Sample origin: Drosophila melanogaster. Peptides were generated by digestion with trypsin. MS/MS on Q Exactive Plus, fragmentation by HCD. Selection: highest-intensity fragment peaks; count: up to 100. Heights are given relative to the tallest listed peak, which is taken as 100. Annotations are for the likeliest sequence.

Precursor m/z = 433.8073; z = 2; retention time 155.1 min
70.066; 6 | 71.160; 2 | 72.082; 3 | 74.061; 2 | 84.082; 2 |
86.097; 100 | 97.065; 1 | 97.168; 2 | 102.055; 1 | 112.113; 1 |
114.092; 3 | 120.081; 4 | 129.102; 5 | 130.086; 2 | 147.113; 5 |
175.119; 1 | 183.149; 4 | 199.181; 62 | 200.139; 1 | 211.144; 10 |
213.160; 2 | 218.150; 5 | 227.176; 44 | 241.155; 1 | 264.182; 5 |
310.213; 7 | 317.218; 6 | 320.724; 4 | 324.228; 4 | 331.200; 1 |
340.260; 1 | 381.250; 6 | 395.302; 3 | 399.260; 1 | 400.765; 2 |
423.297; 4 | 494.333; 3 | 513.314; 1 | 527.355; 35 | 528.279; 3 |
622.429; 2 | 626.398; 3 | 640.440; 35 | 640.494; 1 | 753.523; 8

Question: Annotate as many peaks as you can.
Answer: 147.113: y1 +K | 218.150: y2 +A | 317.218: y3 +V | 527.355: y5 +PL | 264.182: y5(2+) | 640.440: y6 +L | 320.724: y6(2+) | 753.523: y7 +L | 227.176: b2 +LL | 340.260: b3 +L | 129.102: y1-H2O | 130.086: y1-NH3 | 200.139: y2-H2O | 199.181: a2 | 183.149: internal LP-CO | 211.144: internal LP | 213.160: internal LV | 310.213: internal PLV | 324.228: internal LLP | 381.250: internal PLVA | 423.297: internal LPLV | 70.066: P immonium | 72.082: V immonium | 84.082: K-NH3 immonium | 86.097: L/I immonium

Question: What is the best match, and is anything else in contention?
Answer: LLLPLVAK
Certainty: secure
Lower-ranked matches: n/a

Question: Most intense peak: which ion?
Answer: The peak at m/z 86.097 is the ion L/I immonium, which here means the immonium ion of leucine or isoleucine.

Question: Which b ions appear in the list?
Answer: b2 and b3.

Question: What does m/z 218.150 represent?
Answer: m/z 218.150 is due to y2, that is, the last 2 residues (AK), charge 1+.